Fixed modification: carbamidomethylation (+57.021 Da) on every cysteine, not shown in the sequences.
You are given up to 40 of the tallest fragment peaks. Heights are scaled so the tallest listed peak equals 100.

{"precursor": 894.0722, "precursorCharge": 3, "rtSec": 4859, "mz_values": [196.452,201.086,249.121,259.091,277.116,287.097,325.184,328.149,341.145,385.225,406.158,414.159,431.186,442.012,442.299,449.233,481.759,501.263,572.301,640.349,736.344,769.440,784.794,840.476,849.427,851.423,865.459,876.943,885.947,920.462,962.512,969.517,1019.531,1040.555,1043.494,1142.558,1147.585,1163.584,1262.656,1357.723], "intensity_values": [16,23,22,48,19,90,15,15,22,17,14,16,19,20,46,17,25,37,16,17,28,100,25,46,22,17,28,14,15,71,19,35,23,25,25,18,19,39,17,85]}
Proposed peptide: FEEMKEEEEEEEAAEAPETPVVK isolated at M+1
Confidence: 0.90
Molecular formula: C114H175N25O47S; Matched intensity: 31%; Bonds covered: 8 of 22; Protein: Nucleolar protein 58 (NOP58, A0A671Z2C6); Taxon: Sparus aurata; Neutral mass: 2679.195 Da (M+1 peak); Residues whose order the peaks leave open: F1-E2, M4-E12, P17-T19, P20-K23
Fragment annotation:
ion	m/z
a(2)	249.121
b(2)	277.116
internal-PET	328.149
y(7)²⁺	385.225
b(3)	406.158
y(4)	442.299
y(7)	769.440
b(12)²⁺	784.794
y(8)	840.476
y(9)	969.517
y(10)	1040.555

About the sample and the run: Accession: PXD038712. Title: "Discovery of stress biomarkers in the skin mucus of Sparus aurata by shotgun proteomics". Sample from Sparus aurata. Experimental condition: material: skin mucus; treatment: repeated net-handling. The digestion used trypsin. Analysis was carried out on Q Exactive.